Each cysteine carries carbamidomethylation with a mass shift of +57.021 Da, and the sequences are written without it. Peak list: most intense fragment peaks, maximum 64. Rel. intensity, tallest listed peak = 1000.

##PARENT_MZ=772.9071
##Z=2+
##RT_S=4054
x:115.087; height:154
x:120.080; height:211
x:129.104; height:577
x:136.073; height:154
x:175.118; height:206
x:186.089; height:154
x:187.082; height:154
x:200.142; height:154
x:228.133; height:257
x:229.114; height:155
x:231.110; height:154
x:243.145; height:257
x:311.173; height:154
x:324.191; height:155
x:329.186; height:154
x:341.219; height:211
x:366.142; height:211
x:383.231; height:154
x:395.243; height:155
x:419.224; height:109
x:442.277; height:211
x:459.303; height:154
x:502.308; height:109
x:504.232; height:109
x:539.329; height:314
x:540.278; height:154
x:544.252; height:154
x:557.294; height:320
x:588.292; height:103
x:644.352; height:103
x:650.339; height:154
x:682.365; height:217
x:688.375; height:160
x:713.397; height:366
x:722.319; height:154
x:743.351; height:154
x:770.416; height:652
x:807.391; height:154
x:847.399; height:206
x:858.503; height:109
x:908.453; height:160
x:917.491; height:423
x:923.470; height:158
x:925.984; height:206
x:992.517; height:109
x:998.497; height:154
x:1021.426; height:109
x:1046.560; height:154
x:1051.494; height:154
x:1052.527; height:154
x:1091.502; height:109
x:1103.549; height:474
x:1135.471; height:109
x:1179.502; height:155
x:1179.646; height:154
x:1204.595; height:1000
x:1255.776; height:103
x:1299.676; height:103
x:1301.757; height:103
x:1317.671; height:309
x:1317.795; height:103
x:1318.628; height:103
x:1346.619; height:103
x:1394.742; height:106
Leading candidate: NILTGEFGGVPDVAR, probability 0.50; alternatively NLLTGEFGGVPDVAR, probability 0.50
Precursor neutral mass: 1543.800 Da
Interpreted peaks (first sequence): y12 1204.595, y8 770.416, y11 1103.549, y9 917.491, y7 713.397, y5 557.294, y13 1317.671, b2 228.133, Imm-F 120.080, b3 341.219, y1 175.118, b3-NH3 324.191, a2 200.142, internal-GGVP 311.173, y5-NH3 540.278, y13-H2O^2 650.339, b13 1299.676

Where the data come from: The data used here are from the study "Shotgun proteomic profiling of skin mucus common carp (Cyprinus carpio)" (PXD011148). Species: Cyprinus carpio. The sample: material: skin mucus; treatment: Ichthyophthirius multifiliis exposure by cohabitation; time: 1 day post-exposure; group: exposed 1 day. Peptides were produced with trypsin as the protease. Data were collected on TripleTOF 5600.